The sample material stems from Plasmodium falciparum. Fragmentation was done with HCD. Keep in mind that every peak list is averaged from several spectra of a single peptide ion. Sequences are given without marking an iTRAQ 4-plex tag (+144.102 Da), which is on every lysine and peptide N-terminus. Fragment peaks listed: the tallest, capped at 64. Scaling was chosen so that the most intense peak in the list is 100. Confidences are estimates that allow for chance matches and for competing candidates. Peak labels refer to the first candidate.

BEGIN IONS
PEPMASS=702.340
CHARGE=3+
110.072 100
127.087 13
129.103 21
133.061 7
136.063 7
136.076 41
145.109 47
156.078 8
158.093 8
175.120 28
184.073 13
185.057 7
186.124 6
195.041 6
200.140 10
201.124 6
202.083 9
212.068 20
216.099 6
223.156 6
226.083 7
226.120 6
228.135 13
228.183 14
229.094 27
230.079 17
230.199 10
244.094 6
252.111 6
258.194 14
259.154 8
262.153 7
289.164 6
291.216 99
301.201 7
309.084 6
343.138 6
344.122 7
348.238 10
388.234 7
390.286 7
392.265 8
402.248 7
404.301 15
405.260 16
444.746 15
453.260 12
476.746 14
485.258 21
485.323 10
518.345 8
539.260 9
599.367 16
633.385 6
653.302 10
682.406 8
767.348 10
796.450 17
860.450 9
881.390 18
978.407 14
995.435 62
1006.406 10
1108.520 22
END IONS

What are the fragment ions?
[(110.072, "Imm-H"), (995.435, "y8"), (145.109, "cleaved tag"), (136.076, "Imm-Y"), (175.120, "y1"), (1108.520, "y9"), (881.390, "y7"), (796.450, "b6-CH4SO"), (599.367, "b4"), (258.194, "b1"), (978.407, "y8-NH3"), (230.199, "a1"), (767.348, "y6"), (653.302, "y5"), (485.323, "b3"), (539.260, "y4"), (860.450, "b6"), (682.406, "b5-CH4SO"), (158.093, "y1-NH3"), (262.153, "y2"), (343.138, "int(NNN)")]

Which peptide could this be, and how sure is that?
#1 ILNNM[Oxidation]NHINNNNYNSR, 0.99

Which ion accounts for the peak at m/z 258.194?
What appears at m/z 258.194 is b1, namely the first residue (I), charge 1+.